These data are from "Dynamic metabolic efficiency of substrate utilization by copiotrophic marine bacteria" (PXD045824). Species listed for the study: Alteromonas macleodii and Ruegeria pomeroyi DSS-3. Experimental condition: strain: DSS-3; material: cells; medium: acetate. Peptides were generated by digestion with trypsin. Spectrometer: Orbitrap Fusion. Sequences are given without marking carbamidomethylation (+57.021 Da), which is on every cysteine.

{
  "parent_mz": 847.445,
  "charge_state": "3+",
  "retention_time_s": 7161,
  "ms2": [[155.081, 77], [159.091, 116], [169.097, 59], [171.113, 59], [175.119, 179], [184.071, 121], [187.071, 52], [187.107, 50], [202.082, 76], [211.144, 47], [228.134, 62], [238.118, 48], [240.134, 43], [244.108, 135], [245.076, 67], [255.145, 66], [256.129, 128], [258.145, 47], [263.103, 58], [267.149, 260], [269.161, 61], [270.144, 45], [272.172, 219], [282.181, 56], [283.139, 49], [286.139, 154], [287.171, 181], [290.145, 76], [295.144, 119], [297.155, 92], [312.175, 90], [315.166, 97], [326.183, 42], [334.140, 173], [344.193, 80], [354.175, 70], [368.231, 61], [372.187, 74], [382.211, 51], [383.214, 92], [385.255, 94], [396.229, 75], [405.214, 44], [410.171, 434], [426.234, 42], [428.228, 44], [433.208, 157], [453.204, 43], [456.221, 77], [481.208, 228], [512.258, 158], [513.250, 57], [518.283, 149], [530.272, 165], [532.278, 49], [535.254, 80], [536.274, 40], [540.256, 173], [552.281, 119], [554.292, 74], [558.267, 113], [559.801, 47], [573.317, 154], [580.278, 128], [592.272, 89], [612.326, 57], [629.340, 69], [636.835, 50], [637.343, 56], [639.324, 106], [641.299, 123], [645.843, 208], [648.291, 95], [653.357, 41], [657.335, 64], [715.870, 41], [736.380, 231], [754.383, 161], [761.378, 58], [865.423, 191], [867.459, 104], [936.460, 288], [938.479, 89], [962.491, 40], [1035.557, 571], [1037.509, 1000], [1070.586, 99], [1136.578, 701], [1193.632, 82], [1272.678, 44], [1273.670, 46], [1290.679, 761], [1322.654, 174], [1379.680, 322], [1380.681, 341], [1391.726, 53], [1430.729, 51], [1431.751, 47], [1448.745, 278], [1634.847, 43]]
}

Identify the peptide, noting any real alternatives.
  FFDAVVGGLSVGTPGTPALLEEAHR, 0.99

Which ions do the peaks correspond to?
y12	1290.679
y9	1035.557
b3	410.171
y14	1448.745
a2	267.149
b4	481.208
y12^2	645.843
y1	175.119
int. FDA	334.140
y6	754.383
y4	512.258
int. FDAV	433.208
int. DAV	286.139
y9^2	518.283
b5	580.278
int. GTP	256.129
y5	641.299
b2	295.144
a5	552.281
y3	383.214
y2	312.175
y11	1193.632
int. GGL	228.134
int. PAL	282.181
y13	1391.726
y14-H2O	1430.729
y12-H2O^2	636.835
int. GTP-H2O	238.118
int. GLS	258.145
y10-H2O^2	559.801
y12-H2O 13C	1273.670
int. TPA	270.144
y12-H2O	1272.678
y16	1634.847
int. GLS-H2O	240.134
y14-H2O^2	715.870
Likely also present: GSGLGWVTAEYGMLPR/2 at m/z 847.42, with b3 202.082, y2 272.172, b4 315.166, b5 372.187, y3 385.255, b6 558.267, y5 573.317, b7 657.335, y6 736.380, y7 865.423, y8 936.460, y9 1037.509, y10 1136.578, y11 1322.654, y12 1379.680